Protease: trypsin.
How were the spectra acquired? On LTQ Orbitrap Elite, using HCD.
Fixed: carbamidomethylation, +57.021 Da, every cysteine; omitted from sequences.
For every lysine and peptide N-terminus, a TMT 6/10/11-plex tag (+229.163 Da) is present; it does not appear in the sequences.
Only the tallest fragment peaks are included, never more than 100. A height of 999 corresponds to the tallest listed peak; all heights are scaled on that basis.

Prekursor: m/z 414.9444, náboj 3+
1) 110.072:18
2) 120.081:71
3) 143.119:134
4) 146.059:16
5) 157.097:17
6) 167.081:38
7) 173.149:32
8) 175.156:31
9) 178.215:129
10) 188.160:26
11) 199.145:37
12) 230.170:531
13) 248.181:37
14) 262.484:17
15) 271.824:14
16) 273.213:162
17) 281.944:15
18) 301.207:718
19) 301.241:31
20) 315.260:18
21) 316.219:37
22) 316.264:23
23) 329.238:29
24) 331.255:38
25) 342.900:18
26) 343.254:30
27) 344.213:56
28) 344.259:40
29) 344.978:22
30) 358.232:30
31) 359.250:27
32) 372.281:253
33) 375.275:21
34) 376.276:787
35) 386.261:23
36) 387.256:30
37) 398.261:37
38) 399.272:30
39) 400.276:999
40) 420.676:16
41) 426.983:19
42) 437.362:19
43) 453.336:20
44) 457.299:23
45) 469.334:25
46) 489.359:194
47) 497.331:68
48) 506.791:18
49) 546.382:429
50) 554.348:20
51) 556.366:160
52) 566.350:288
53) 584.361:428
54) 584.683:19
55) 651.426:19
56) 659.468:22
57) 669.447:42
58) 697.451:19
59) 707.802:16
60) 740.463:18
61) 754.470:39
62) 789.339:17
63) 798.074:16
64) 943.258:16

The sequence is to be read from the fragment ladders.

A precursor at m/z 414.9444 with charge 3+ means a neutral mass of 1241.811 Da.

y ions, from the C-terminus, starting at water plus a proton (19.018):
y1 376.276: +357.258 = K(+229.16)
y2 489.359: +113.083 = L/I
y3 546.382: +57.023 = G
y4 659.468: +113.086 = L/I
Gap between the last y ion and the whole peptide (MH+): 583.35 = unidentified residues

Reading from the N-terminal end, the b series starts at a proton (1.007):
b2 400.276: +399.269 = a gap that fits A + V, or G + L/I, after taking off the terminal +229.16 (order open)
b3 497.331: +97.055 = P
b4 584.361: +87.030 = S
b5 697.451: +113.090 = L/I
b6 754.470: +57.019 = G
The last b ion falls 470.34 short of MH+ minus water, which corresponds to a gap that fits K(+229.16) + L/I (order open)

Combined: <399.269>PSLGLK. These steps give only the mass of each gap. Mass does not tell L from I, so L stands for either.

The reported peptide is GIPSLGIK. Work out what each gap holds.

(+229.16)-GI accounts for the 399.269 gap (calc. 399.268).
Peptide mass: 1241.811 Da (calculated).

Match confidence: confident
Assigned peaks: 400.276 (b2); 376.276 (y1); 230.170 (cleaved tag); 546.382 (y3); 584.361 (b4); 566.350 (b4-H2O); 372.281 (a2); 489.359 (y2); 556.366 (a4); 497.331 (b3); 669.447 (a5); 754.470 (b6); 359.250 (y1-NH3); 469.334 (a3); 659.468 (y4); 697.451 (b5)